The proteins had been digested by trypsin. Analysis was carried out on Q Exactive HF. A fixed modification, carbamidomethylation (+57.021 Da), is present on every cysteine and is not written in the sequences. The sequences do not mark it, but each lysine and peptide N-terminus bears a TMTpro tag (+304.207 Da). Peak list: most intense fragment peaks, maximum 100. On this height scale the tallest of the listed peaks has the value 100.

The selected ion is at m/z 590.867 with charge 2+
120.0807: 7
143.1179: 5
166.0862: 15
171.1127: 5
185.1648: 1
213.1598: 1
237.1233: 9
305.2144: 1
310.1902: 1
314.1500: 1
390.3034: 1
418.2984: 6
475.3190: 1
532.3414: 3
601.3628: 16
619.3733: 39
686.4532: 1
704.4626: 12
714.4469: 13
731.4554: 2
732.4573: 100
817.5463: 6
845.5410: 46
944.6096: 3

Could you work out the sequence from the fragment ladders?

Given a precursor m/z of 590.867 and a charge of 2+, the neutral mass equals 1179.719 Da.

b ions in order from the N-terminus, measured from a proton (1.007):
b1 418.2984: +417.2911 = L/I with the terminal +304.21
b2 475.3190: +57.0206 = G
b3 532.3414: +57.0224 = G
b4 619.3733: +87.0319 = S
b5 732.4573: +113.0840 = L/I
b6 845.5410: +113.0837 = L/I
b7 944.6096: +99.0686 = V
From the last b ion to the whole peptide (MH+ - H2O): 218.11 = perhaps A + F (order unknown)

Partial sequence: LGGSLLV[218.11 Da]. L = Leu or Ile.

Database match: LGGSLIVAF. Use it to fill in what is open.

AF accounts for the 218.11 gap (calc. 218.106).
The whole peptide comes to 1179.719 Da, against 1179.719 measured.

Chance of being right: 99%
Interpreted peaks:
* 166.0862 = y1 +F
* 237.1233 = y2 +A
* 418.2984 = b1 +L
* 475.3190 = b2 +G
* 532.3414 = b3 +G
* 619.3733 = b4 +S
* 732.4573 = b5 +L
* 845.5410 = b6 +I
* 944.6096 = b7 +V
* 601.3628 = b4-H2O
* 714.4469 = b5-H2O
* 390.3034 = a1
* 704.4626 = a5
* 817.5463 = a6
* 143.1179 = int. VA-CO
* 171.1127 = int. VA
* 185.1648 = int. IV-CO
* 213.1598 = int. IV
* 120.0807 = imm. F
* 305.2144 = whole tag